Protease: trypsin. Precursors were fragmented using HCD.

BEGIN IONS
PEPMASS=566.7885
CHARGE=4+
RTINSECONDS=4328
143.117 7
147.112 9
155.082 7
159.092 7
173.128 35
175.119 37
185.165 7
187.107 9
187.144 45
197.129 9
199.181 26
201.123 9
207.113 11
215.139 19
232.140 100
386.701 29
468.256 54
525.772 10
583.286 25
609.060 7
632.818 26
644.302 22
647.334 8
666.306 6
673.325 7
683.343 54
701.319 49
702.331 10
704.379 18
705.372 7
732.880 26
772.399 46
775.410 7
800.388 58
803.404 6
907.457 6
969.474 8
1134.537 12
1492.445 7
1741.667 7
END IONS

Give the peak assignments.
175.119 y1 +R
232.140 y2 +G
468.256 y8^2+
525.772 y9^2+ +D
583.286 y10^2+ +D
632.818 y11^2+ +V
683.343 y12^2+ +T
732.880 y13^2+ +V
644.302 b6
701.319 b7 +G
800.388 b8 +V
201.123 a2
673.325 a7
772.399 a8

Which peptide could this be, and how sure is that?
LDRSGDGVVTVDDLRGVYN[+0.9840]GR (0.98)

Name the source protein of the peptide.
EF-hand domain-containing protein (A0A9L0RI54), residues 248 to 268; the same sequence is also encoded elsewhere (other genes: 2).

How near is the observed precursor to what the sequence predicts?
Calculation gives m/z 566.7871, hence an error of +2.5 ppm.

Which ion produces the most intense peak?
What appears at m/z 232.140 is y2, namely the last 2 residues (GR), charge 1+.